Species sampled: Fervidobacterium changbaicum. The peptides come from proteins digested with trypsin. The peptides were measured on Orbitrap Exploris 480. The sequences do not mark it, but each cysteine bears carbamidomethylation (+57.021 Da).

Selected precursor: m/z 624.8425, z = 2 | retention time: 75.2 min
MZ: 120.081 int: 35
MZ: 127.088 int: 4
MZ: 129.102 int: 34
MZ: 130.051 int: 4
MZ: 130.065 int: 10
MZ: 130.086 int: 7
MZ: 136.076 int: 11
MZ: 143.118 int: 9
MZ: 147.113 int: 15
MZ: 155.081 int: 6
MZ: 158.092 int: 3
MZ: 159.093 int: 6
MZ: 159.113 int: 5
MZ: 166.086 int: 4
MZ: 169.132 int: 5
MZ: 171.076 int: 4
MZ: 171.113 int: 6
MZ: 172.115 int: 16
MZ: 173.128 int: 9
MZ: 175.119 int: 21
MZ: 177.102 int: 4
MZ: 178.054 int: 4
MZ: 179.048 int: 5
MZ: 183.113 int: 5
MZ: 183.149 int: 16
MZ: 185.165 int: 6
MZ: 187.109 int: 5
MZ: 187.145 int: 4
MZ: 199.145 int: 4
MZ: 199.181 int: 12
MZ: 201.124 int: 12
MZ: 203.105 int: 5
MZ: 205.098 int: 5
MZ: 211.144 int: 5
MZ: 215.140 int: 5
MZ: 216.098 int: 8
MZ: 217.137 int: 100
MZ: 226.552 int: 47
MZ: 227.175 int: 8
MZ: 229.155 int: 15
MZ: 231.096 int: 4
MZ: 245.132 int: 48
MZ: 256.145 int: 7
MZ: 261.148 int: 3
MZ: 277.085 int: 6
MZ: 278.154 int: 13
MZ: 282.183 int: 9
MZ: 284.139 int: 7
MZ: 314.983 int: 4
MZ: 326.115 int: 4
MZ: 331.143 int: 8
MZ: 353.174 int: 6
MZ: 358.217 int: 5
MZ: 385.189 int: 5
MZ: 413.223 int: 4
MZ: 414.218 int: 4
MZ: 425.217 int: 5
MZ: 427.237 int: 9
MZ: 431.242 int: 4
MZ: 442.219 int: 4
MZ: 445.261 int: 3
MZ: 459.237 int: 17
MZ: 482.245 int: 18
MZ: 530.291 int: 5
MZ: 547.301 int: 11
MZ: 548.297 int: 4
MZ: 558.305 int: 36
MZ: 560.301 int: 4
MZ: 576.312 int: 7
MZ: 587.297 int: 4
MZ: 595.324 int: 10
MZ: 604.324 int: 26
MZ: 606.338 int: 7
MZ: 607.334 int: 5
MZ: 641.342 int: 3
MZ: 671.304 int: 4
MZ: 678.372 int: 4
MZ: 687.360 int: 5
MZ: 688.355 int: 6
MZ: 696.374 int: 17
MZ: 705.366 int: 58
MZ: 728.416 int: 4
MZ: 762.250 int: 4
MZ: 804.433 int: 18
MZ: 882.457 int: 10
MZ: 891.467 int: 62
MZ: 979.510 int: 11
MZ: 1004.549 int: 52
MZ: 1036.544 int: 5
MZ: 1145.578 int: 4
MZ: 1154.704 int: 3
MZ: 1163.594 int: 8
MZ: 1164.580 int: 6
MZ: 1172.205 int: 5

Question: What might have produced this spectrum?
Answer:
* MIISVTGPFQR (confidence 99%)

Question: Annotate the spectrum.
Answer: a2+ at 217.137; y8+ at 891.467; y6+ at 705.366; y9+ at 1004.549; b2+ at 245.132; imm(F) at 120.081; y5+ at 604.324; y1+ at 175.119; y7+ at 804.433; IS internal at 201.124; II-CO internal at 199.181; y4+ at 547.301; b4-H2O+ at 427.237; IS-CO internal at 173.128; II internal at 227.175; GP internal at 155.081; y6-H2O+ at 687.360; SV-CO internal at 159.113; b3+ at 358.217; SV internal at 187.109; IS-H2O internal at 183.113; y5-NH3+ at 587.297; GP-CO internal at 127.088; y1-NH3+ at 158.092

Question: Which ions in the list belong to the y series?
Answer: y1, y4, y5, y6, y7, y8 and y9.